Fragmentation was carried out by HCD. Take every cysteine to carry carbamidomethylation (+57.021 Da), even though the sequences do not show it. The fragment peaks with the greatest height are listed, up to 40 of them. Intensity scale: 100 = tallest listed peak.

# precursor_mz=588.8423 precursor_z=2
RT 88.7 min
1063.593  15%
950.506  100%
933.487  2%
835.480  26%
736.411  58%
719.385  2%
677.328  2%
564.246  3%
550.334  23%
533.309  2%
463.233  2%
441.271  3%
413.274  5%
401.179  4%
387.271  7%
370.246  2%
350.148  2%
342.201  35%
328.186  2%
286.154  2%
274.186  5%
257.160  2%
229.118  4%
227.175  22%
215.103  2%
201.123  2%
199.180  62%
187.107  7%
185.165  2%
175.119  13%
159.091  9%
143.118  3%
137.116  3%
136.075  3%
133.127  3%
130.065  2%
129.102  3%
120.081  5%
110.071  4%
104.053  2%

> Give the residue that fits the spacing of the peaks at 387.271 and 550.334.
The step is 163.063; tyrosine (Y) has residue mass 163.063 and matches it.

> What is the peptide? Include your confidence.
{"LLDVWYLVR": "very strong"}

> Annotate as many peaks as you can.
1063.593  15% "y8"
950.506  100% "y7"
933.487  2% "y7-NH3"
835.480  26% "y6"
736.411  58% "y5"
719.385  2% "y5-NH3"
677.328  2% "?"
564.246  3% "DVWY internal"
550.334  23% "y4"
533.309  2% "y4-NH3"
463.233  2% "WYL internal"
441.271  3% "b4"
413.274  5% "a4"
401.179  4% "DVW internal"
387.271  7% "y3"
370.246  2% "y3-NH3"
350.148  2% "WY internal"
342.201  35% "b3"
328.186  2% "LDV internal"
286.154  2% "VW internal"
274.186  5% "y2"
257.160  2% "y2-NH3"
229.118  4% "LD internal"
227.175  22% "b2"
215.103  2% "DV internal"
201.123  2% "LD-CO internal"
199.180  62% "a2"
187.107  7% "DV-CO internal"
185.165  2% "?"
175.119  13% "y1"
159.091  9% "immonium W"
143.118  3% "?"
137.116  3% "?"
136.075  3% "immonium Y"
133.127  3% "?"
130.065  2% "?"
129.102  3% "?"
120.081  5% "?"
110.071  4% "?"
104.053  2% "?"